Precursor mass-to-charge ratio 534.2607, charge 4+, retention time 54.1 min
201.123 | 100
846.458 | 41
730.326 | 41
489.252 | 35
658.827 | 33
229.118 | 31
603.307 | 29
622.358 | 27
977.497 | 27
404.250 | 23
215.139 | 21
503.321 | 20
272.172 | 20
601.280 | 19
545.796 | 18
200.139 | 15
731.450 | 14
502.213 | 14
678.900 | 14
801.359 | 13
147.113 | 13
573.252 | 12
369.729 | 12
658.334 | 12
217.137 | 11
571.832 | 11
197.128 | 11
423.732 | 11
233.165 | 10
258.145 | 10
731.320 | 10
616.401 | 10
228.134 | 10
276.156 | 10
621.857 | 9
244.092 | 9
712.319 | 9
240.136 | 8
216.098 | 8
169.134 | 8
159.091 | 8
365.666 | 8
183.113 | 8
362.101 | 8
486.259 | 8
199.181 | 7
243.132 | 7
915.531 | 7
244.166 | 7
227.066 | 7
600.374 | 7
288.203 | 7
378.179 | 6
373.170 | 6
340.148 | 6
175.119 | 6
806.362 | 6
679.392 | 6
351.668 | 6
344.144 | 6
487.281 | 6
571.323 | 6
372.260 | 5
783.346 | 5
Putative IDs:
- DLKEDEAQDLMDDIVKEK, 99%
Modifications: none
Elemental formula: C89H148N22O36S
Bonds covered: 14 of 17
Source protein: Uncharacterized protein (PSYICH_LOCUS2143, A0A9P0CI49)
Location: 154-171
Protein's organism: Psylliodes chrysocephalus
Observed mass: 2133.014 Da
Order not shown by the fragments: D1-L2, K3-E4
What each peak is:
201.123 a2
846.458 y7
730.326 b6
489.252 y8^2+
658.827 y11-NH3^2+
229.118 b2
603.307 y10^2+
977.497 y8
404.250 y3
503.321 y4
601.280 b5
545.796 y9^2+
502.213 internal KEDE
801.359 b7
147.113 y1
658.334 y11-H2O^2+
423.732 y7^2+
258.145 y2-H2O
616.401 y5
276.156 y2
244.092 internal QD
712.319 b6-H2O
216.098 internal QD-CO
365.666 b6^2+
362.101 internal MDD
486.259 b4
373.170 internal KED
344.144 internal DDI
783.346 b7-H2O

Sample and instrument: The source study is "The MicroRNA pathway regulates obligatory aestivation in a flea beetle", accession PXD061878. Organism(s): Psylliodes chrysocephalus. Recorded for this sample: material: whole body, adult females (pool of 4). Peptides were generated by digestion with trypsin. Measured on Q Exactive (HCD).